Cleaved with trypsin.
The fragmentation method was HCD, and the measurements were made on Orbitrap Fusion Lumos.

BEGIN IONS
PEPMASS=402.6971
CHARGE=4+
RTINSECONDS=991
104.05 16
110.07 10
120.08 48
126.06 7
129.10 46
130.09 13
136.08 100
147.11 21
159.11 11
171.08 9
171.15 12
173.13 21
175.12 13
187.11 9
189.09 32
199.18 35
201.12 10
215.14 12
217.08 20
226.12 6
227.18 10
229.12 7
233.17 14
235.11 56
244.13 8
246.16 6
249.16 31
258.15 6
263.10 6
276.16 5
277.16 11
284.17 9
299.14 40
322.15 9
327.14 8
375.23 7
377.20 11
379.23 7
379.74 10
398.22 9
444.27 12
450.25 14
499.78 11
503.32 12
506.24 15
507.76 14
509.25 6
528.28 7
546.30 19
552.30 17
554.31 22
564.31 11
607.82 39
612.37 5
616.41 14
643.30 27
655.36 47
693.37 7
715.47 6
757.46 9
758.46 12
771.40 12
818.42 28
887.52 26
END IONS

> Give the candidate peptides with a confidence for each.
  MDFSLDKKHEMAR 0.99

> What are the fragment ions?
immonium F = 120.08 | y10++ = 607.82 | y5+ = 643.30 | immonium M = 104.05 | y4+ = 506.24 | y8++ = 507.76 | y7++ = 450.25 | y1+ = 175.12 | y6+ = 771.40 | y9++ = 564.31 | y3+ = 377.20 | immonium H = 110.07 | y5++ = 322.15 | y2+ = 246.16
Likely also present: ILYYTGVNHK (3+), giving y1+ = 147.11 | b2+ = 227.18 | y2+ = 284.17 | y3+ = 398.22 | y5+ = 554.31 | y6+ = 655.36 | y7+ = 818.42